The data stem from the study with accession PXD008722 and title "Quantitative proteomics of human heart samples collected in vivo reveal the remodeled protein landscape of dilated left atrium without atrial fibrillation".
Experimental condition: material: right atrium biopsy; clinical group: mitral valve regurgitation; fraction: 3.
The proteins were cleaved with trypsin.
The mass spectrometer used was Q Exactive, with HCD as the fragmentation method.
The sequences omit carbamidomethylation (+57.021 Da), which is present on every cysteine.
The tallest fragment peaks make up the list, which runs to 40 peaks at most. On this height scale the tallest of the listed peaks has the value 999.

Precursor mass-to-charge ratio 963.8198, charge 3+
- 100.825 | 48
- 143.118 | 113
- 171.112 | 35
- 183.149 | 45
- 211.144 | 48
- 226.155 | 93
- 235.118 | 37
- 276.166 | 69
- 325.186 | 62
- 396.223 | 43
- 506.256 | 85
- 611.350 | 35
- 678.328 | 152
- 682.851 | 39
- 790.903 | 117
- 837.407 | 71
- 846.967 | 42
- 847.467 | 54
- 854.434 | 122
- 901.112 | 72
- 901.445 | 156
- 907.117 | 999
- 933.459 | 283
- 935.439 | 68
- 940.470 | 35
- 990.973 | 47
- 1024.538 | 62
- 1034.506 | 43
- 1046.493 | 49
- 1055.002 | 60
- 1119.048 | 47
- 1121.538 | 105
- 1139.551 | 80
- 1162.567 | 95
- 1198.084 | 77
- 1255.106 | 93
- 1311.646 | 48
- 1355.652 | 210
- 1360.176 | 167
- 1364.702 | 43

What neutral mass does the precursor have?
Multiplying (m/z − 1.00728) by 3 gives a neutral mass of 2888.438 Da.

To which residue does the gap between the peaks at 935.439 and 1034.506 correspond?
A gap of 99.067 fits valine (V), residue mass 99.068.

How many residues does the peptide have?
27 residues in total.

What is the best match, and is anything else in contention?
AVPLNASKQDGPMPKPHSVSLNDTETR
Probability correct: 0.99

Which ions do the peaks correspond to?
y2 276.17, y4 506.26, y8 935.44, y9 1034.51, y10 1121.54, y12 1355.65, y12^2 678.33, y14^2 790.90, y17^2 933.46, y18^2 990.97, y19^2 1055.00, y20^2 1119.05, y21^2 1162.57, y22^2 1198.08, y23^2 1255.11, y24^2 1311.65, y25^2 1360.18, y25^3 907.12, b2 171.11, b10 1024.54, y19-17^2 1046.49, a2 143.12, PL-28 internal 183.15, PL internal 211.14, PK internal 226.16, PH internal 235.12, PLN internal 325.19, PLNA internal 396.22, PLNASK internal 611.35